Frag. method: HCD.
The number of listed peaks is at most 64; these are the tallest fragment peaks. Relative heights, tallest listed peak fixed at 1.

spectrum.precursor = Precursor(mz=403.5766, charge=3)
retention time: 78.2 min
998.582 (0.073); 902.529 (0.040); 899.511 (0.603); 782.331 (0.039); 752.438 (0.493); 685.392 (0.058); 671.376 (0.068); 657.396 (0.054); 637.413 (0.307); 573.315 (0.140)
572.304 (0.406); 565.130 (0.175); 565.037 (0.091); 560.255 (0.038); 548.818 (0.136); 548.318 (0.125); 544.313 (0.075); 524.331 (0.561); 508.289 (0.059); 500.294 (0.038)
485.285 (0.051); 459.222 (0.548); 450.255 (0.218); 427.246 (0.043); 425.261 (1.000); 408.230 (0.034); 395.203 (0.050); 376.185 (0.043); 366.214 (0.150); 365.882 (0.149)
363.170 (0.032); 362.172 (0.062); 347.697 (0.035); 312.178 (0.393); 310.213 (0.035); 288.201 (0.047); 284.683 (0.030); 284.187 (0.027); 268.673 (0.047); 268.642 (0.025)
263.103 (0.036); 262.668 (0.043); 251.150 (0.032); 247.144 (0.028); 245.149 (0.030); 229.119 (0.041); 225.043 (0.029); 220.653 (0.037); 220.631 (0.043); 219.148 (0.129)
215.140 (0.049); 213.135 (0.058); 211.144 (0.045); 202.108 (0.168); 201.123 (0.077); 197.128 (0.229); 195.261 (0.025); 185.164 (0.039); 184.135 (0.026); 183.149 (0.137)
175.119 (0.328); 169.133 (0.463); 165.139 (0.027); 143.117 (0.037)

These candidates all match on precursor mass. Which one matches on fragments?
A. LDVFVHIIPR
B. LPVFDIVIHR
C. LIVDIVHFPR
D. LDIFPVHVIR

B, namely LPVFDIVIHR. The number of matched b and y ions is 3 for A, 16 for B, 2 for C and 7 for D.

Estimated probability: 0.99
Annotation: 169.13 = internal-PV-CO, 175.12 = y1, 183.15 = a2, 197.13 = internal-PV, 201.12 = internal-DI-CO, 211.14 = b2, 213.14 = y3(2+), 219.15 = internal-VF-CO, 229.12 = internal-DI, 247.14 = internal-VF, 251.15 = internal-IH, 262.67 = y4(2+), 263.10 = internal-FD, 310.21 = b3, 312.18 = y2, 362.17 = internal-VFD, 365.88 = y9(3+), 366.21 = y9(3+) 13C, 376.19 = internal-FDI, 408.23 = y3-NH3, 425.26 = y3, 450.26 = y7(2+), 459.22 = internal-PVFD, 524.33 = y4, 544.31 = a5, 548.32 = y9(2+), 548.82 = y9(2+) 13C, 572.30 = b5, 637.41 = y5, 657.40 = a6, 671.38 = internal-PVFDIV, 685.39 = b6, 752.44 = y6, 899.51 = y7, 998.58 = y8